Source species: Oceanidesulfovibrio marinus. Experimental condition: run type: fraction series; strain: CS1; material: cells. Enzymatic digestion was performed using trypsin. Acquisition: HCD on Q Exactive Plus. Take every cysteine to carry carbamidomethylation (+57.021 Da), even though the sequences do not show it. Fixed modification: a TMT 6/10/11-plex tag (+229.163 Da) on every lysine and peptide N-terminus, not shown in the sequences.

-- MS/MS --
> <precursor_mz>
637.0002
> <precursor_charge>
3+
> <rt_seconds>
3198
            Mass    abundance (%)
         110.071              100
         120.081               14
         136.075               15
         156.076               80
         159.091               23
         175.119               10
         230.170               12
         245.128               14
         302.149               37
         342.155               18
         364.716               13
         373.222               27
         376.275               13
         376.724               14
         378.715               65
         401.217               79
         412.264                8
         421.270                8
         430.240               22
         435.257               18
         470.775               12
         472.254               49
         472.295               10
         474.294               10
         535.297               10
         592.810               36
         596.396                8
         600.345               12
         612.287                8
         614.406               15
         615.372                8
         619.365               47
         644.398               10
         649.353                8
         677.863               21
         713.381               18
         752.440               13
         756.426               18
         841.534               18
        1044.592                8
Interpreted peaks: 110.071 = imm(H); 156.076 = y1; 378.715 = b4++; 619.365 = b3; 592.810 = b8++; 159.091 = imm(W); 677.863 = b10++; 713.381 = b11++; 342.155 = y2; 756.426 = b4; 435.257 = b5++; 120.081 = imm(F); 470.775 = b6++; 230.170 = tag ion; 472.295 = b2; 535.297 = b7++; 612.287 = y6; 649.353 = b9++
Call: EIFHLAEDLGAAAWH
Probability correct: 99%
PTMs: only the fixed ones; Molecular formula: C86[13C]4H130N21[15N]O24; Monoisotopic mass: 1907.9733 Da; Backbone bonds with an ion: 12 of 14; Taxon: Oceanidesulfovibrio marinus; Residues the ladder does not order: E1-I2